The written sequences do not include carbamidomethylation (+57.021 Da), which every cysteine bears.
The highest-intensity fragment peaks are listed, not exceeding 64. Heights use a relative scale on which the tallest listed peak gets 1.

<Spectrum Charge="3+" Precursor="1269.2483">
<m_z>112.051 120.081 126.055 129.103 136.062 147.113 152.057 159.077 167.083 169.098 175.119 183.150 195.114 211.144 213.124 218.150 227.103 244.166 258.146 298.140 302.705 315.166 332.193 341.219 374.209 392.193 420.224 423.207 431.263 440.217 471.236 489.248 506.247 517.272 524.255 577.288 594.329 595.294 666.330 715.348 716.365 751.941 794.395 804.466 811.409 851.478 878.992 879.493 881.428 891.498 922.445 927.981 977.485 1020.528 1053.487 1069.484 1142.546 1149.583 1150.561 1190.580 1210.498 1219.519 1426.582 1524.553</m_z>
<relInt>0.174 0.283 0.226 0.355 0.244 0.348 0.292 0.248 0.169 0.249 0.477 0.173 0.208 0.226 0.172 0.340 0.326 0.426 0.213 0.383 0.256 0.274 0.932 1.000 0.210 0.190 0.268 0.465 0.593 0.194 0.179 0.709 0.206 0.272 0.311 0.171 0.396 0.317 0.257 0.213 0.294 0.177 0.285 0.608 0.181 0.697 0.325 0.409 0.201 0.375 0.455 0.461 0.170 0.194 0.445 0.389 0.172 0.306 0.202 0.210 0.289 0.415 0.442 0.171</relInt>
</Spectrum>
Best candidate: not identified
Neutral mass: 3804.723 Da

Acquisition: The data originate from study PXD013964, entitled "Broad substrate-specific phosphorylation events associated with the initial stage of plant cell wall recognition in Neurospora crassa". Source organism: Neurospora crassa. Sample details: strain: FGSC 2489; genotype: wild type; medium: Vogel's salts, pre-grown on 2% sucrose; treatment: D-xylose; dose: 2 mM; time: 2 minute; extract: IMAC phosphopeptide enrichment. Data were collected on Q Exactive.